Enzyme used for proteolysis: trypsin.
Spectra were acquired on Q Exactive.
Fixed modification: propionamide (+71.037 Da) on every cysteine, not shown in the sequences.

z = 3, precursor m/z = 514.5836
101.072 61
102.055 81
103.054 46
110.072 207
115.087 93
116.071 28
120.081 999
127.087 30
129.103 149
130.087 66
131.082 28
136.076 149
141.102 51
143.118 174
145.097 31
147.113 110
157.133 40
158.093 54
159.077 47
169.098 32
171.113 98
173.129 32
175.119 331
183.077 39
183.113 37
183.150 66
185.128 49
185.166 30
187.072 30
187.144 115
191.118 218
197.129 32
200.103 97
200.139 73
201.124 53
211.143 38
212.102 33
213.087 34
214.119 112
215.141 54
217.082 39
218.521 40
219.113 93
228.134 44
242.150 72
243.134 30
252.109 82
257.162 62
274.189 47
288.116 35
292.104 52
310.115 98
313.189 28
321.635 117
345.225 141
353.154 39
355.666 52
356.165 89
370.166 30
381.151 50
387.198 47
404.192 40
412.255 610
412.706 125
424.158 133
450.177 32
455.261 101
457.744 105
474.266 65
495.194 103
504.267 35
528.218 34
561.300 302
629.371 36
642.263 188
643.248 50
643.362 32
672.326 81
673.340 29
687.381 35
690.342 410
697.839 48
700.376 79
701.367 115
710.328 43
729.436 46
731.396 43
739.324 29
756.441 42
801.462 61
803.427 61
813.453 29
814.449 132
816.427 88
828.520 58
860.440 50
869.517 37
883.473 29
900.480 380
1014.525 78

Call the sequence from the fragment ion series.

The precursor appears at m/z 514.5836 with charge 3+; its neutral mass is 1540.729 Da.

y-ion series, C-terminus onward, starting at 19.018 (water plus a proton):
y1 175.119: +156.101 = R
y2 274.189: +99.070 = V
y3 345.225: +71.036 = A
y4 474.266: +129.041 = E
y5 561.300: +87.034 = S
y6 690.342: +129.042 = E
y7 803.427: +113.085 = L/I
y8 900.480: +97.053 = P
y9 1014.525: +114.045 = N
From the final y ion to the whole peptide (MH+): 527.21 = an open gap

Beginning at a proton (1.007), read the b ions from the N-terminus:
b2 219.113: +218.106 = tentatively A + F, order unknown
b 528.218: +309.105 = an open gap
b 642.263: +114.045 = N
b 739.324: +97.061 = P

Reading, N- to C-terminus: [218.106][309.105]NPLESEAVR (unresolved stretches are given as masses). Any L could be I.

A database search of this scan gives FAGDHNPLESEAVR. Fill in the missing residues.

218.106 Da is FA, whose residues add up to 218.106.
309.105 Da is GDH, whose residues add up to 309.107.
Its calculated mass is 1540.727 Da, and the precursor gives 1540.729.

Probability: 0.99
Peak identities: 102.055 -> imm(E), 110.072 -> imm(H), 120.081 -> imm(F), 143.118 -> AV-CO internal, 158.093 -> y1-NH3, 171.113 -> AV internal, 175.119 -> y1, 183.150 -> PL-CO internal, 191.118 -> a2, 211.143 -> PL internal, 212.102 -> NP internal, 215.141 -> LE-CO internal, 217.082 -> ES internal, 219.113 -> b2, 243.134 -> LE internal, 252.109 -> HN internal, 257.162 -> y2-NH3, 274.189 -> y2, 310.115 -> GDH internal, 321.635 -> b6++, 345.225 -> y3, 370.166 -> b7++, 381.151 -> AGDH internal, 424.158 -> GDHN internal, 474.266 -> y4, 528.218 -> b5, 561.300 -> y5, 642.263 -> b6, 672.326 -> y6-H2O, 690.342 -> y6, 697.839 -> y13++, 739.324 -> b7, 803.427 -> y7, 900.480 -> y8, 1014.525 -> y9